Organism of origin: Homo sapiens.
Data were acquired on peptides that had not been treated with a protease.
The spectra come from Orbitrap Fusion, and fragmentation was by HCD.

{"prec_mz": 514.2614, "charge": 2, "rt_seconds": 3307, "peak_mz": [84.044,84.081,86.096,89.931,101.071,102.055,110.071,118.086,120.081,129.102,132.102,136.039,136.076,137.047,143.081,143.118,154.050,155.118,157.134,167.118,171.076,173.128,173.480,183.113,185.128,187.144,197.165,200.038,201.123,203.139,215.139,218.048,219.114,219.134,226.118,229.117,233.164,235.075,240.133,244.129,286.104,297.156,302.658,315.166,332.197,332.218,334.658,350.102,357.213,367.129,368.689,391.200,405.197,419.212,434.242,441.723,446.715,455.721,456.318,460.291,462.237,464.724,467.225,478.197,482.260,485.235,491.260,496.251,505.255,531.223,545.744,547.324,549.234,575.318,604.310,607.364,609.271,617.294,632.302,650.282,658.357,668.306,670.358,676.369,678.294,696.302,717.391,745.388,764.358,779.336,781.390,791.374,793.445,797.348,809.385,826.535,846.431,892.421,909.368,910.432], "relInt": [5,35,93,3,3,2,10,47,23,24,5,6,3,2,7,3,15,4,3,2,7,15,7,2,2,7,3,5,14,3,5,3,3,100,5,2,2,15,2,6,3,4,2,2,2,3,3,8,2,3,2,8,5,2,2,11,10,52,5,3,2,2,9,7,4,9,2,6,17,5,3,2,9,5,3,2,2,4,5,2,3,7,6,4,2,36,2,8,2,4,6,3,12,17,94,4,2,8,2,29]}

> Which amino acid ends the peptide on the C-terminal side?
Valine [V].

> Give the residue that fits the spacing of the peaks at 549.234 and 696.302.
gap=147.068; residue=phenylalanine (F); residue mass=147.068

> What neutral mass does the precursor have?
Applying (m/z − 1.00728) × 2 yields 1026.508 Da.

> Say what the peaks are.
Imm-K-NH3: 84.08
Imm-L/I: 86.10
y1: 118.09
Imm-F: 120.08
b2-CH4SO: 171.08
internal-IT-CO: 187.14
y2-H2O: 201.12
internal-IT: 215.14
internal-AF: 219.11
y2: 219.13
b2: 235.08
internal-DK: 244.13
b3-CH4SO: 286.10
internal-DKA: 315.17
internal-AFI: 332.20
y3: 332.22
b3: 350.10
b7(2+): 405.20
b8-H2O(2+): 446.72
b8(2+): 455.72
internal-KAFI: 460.29
internal-DKAF: 462.24
b4: 478.20
prec-CH4SO(2+): 482.26
b5-CH4SO: 485.24
prec-H2O(2+): 505.26
b5-H2O: 531.22
b5: 549.23
b6-CH4SO: 632.30
a6: 668.31
b6-H2O: 678.29
b6: 696.30
b7-CH4SO: 745.39
a7: 781.39
b7-H2O: 791.37
y7: 793.45
b7: 809.39
b8-CH4SO: 846.43
b8-H2O: 892.42
b8: 910.43

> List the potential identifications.
SM[Oxidation]DKAFITV
Confidence in the match: very strong, 99%